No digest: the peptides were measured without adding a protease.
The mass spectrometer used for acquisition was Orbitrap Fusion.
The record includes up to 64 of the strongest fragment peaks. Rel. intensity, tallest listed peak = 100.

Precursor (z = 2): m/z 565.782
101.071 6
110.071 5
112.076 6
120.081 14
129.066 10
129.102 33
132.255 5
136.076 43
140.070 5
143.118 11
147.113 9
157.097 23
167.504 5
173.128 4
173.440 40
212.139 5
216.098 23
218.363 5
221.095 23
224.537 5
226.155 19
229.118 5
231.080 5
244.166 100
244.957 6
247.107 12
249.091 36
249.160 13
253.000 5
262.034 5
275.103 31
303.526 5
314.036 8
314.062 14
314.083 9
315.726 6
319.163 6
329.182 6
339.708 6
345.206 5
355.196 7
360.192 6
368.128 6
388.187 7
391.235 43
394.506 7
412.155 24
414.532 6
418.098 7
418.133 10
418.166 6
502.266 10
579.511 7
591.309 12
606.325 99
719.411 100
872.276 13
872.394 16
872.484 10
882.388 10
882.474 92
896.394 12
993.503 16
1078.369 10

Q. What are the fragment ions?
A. y1 (147.113), y2 (244.166), y3 (391.235), y5 (606.325), y6 (719.411), y7 (882.474), b2 (249.091), b3 (412.155), y1-H2O (129.102), y2-H2O (226.155), y4-NH3 (502.266), b2-H2O (231.080), a2 (221.095), internal SQ (216.098), internal LSQ (329.182), imm. Q (101.071), imm. F (120.081), imm. Y (136.076)

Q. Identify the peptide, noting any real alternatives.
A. M[Oxidation]TYLSQFPK [near certain]

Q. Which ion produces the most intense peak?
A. m/z 244.166 is labelled y2, which refers to the last 2 residues (PK), charge 1+.

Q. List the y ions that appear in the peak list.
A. y1, y2, y3, y5, y6 and y7.

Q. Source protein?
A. Filamin-A (FLNA, P21333), residues 258 to 266 (not unique: other genes encoding it, 2).

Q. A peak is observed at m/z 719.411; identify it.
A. Peak m/z 719.411 -> y6: the last 6 residues (LSQFPK), charge 1+.